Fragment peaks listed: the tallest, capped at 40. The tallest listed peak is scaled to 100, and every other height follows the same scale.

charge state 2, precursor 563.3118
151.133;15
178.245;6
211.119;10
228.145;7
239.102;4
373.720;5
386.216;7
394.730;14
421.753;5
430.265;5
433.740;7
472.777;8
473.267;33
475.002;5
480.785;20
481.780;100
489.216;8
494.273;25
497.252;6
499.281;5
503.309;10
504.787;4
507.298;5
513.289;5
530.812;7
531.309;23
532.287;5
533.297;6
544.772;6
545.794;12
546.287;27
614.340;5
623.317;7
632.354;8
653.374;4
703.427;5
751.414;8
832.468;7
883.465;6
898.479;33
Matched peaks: 239.102 is y_2 +GY, 494.273 is y_4 +RV, 623.317 is y_5 +E, 751.414 is y_6 +K, 898.479 is y_7 +F, 228.145 is b_2 +AR, 503.309 is b_4 +FK, 632.354 is b_5 +E, 394.730 is b_6^2+ +R, 472.777 is b_8^2+ +VG, 211.119 is b_2-17, 614.340 is b_5-18, 386.216 is b_6-17^2+
Proposed peptide: ARFKERVGY [99%]
Modifications: none; Formula: C51H80N16O13; Theoretical neutral mass: 1124.6091 Da; Protein match: Uncharacterized protein KIAA1143 (KIAA1143, Q96AT1); Position in protein: 19-27; Organism: Homo sapiens; Precursor neutral mass: 1124.609 Da

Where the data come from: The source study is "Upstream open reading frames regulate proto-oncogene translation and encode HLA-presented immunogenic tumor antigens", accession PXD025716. The sample originates from Homo sapiens. Sample details: material: CD34-enriched hematopoietic progenitor cells from mobilized blood; clinical group: benign (no hematological malignancy); extract: HLA class I peptides (W6/32 immunoaffinity); method: nano-LC-MS/MS, Orbitrap Fusion Lumos, CID, positive. Measurement was carried out with no protease digestion. Tandem mass spectra were obtained by CID.